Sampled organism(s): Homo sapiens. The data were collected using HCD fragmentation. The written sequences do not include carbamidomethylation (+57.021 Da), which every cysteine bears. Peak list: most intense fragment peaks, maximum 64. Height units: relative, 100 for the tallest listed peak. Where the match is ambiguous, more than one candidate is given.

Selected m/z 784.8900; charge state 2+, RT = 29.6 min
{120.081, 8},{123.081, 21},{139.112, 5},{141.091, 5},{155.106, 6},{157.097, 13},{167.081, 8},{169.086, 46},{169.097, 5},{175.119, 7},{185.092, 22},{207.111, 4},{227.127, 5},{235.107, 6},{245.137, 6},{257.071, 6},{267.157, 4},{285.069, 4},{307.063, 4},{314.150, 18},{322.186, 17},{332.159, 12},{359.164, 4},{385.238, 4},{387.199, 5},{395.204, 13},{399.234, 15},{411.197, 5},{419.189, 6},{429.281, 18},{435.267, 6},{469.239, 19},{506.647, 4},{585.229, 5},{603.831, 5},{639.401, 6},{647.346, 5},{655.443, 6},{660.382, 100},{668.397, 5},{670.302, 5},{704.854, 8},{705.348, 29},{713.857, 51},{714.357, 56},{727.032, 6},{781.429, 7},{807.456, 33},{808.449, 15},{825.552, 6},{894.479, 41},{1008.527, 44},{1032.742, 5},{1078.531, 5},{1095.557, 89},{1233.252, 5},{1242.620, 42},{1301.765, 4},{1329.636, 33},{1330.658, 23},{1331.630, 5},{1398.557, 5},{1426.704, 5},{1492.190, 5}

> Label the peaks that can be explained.
120.081 (immonium F) | 157.097 (PS-CO internal) | 167.081 (PS-H2O internal) | 169.097 (AP internal) | 175.119 (y1) | 185.092 (PS internal) | 207.111 (SF-CO internal) | 235.107 (SF internal) | 314.150 (PSF-H2O internal) | 322.186 (y2) | 332.159 (PSF internal) | 419.189 (PSFS internal) | 435.267 (y3) | 660.382 (y5) | 704.854 (y12-H2O++) | 705.348 (y12-NH3++) | 713.857 (y12++) | 714.357 (y12++ isotope) | 807.456 (y6) | 894.479 (y7) | 1008.527 (y8) | 1078.531 (y9-NH3) | 1095.557 (y9) | 1242.620 (y10) | 1329.636 (y11) | 1426.704 (y12)

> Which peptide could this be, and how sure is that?
AAPSFSNSFPQIFR
ID confidence: 0.90

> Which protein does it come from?
Tryptophan--tRNA ligase, cytoplasmic (WARS1, P23381), residues 285 to 298.

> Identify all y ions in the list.
y1, y2, y3, y5, y6, y7, y8, y9, y10, y11 and y12.

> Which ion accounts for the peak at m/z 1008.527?
Identity of m/z 1008.527: y8 - the last 8 residues (NSFPQIFR), charge 1+.